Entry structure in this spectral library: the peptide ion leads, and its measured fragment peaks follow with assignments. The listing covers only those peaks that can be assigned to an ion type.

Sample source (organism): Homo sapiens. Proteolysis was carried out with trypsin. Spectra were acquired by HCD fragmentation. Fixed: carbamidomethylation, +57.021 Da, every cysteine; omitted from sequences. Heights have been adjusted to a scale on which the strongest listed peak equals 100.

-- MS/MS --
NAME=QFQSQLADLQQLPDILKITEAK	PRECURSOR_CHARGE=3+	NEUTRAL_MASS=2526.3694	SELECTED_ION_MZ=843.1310
# 质荷比, 相对强度, 归属
101.07, 56, a_1
120.08, 8, immonium F
129.10, 13, y_1-H2O
198.09, 8, QS-H2O internal
216.10, 11, QS internal
218.15, 27, y_2
242.15, 8, QL internal
248.14, 26, a_2
259.11, 14, b_2-NH3
276.13, 12, b_2
326.17, 13, LPD internal
329.18, 10, y_3-H2O
387.16, 47, b_3-NH3
448.24, 8, y_4
561.32, 10, y_5
564.33, 11, y_10++
567.34, 8, PDILK internal
680.43, 9, PDILKI internal
802.49, 14, y_7
900.41, 13, b_8-H2O
915.57, 8, y_8
918.42, 11, b_8
955.04, 11, y_17++
1062.59, 11, y_19++
1127.67, 100, y_10
1240.75, 9, y_11
1241.75, 12, y_11 M+1
How sure: high

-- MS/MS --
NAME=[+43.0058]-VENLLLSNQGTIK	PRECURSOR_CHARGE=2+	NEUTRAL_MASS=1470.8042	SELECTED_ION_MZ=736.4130
# 质荷比, 相对强度, 归属
143.08, 17, b_1
147.11, 13, y_1
173.13, 11, LS-CO internal
201.12, 22, LS internal
228.13, 15, NL internal
244.09, 29, EN internal
272.12, 22, b_2
357.18, 20, ENL internal
386.17, 69, b_3
470.26, 15, ENLL internal
471.26, 11, a_4
499.25, 67, b_4
612.34, 18, b_5
660.37, 24, y_6
747.40, 79, y_7
860.48, 100, y_8
973.57, 92, y_9
1086.64, 12, y_10
How sure: high

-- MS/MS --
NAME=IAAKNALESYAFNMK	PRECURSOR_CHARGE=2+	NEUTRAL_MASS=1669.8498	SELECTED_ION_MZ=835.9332
# 质荷比, 相对强度, 归属
120.08, 6, immonium F
129.10, 100, y_1-H2O
136.08, 7, immonium Y
147.11, 12, y_1
157.13, 7, a_2
185.13, 34, b_2
200.14, 39, AK internal
256.16, 8, b_3
278.15, 8, y_2
392.19, 21, y_3
498.30, 9, b_5
539.26, 11, y_4
610.30, 20, y_5
860.39, 12, y_7
989.43, 11, y_8
1173.56, 10, y_10
1287.60, 35, y_11
How sure: high